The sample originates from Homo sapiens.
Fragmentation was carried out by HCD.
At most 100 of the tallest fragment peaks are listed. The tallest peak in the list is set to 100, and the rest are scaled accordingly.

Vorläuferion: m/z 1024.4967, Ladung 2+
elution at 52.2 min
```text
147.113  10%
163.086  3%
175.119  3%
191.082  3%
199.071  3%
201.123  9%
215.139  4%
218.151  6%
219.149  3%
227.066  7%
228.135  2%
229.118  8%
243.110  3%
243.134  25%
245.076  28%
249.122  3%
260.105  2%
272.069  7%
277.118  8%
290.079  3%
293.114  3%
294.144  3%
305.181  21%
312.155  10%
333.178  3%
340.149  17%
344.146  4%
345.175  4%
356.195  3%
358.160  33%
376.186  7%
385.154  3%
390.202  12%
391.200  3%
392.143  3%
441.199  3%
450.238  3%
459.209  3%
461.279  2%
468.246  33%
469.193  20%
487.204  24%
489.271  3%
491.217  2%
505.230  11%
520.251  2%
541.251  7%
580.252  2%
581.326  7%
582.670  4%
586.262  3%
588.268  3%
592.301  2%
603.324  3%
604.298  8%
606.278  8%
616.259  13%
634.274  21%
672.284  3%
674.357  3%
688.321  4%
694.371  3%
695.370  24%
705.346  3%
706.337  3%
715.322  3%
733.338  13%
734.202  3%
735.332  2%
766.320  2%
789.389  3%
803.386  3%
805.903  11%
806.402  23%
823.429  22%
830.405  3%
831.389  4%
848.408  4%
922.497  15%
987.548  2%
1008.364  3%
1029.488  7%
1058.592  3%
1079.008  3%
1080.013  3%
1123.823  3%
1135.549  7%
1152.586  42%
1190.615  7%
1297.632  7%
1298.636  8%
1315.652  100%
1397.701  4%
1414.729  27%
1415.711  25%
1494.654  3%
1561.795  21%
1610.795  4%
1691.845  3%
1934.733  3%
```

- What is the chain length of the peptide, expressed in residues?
  17 residues in total.

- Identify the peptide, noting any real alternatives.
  {"EDLEFVYETVQNIYSAK": "confident, 99%"}

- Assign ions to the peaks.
  147.113: y1; 201.123: y2-NH3; 215.139: internal LE-CO; 218.151: y2; 227.066: b2-H2O; 228.135: internal VQ; 229.118: internal DL; 243.110: internal QN; 243.134: internal LE; 245.076: b2; 249.122: internal EF-CO; 277.118: internal EF; 293.114: internal YE; 305.181: y3; 340.149: b3-H2O; 356.195: internal QNI; 358.160: b3; 376.186: internal EFV; 390.202: internal LEF; 450.238: y4-H2O; 459.209: a4; 468.246: y4; 469.193: b4-H2O; 487.204: b4; 489.271: internal LEFV; 505.230: internal DLEF; 581.326: y5; 606.278: a5; 616.259: b5-H2O; 634.274: b5; 695.370: y6; 705.346: a6; 715.322: b6-H2O; 733.338: b6; 806.402: y7-NH3; 823.429: y7; 922.497: y8; 1135.549: y10-NH3; 1152.586: y10; 1297.632: y11-H2O; 1298.636: y11-NH3; 1315.652: y11; 1397.701: y12-NH3; 1414.729: y12; 1561.795: y13

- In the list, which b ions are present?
  b2, b3, b4, b5 and b6.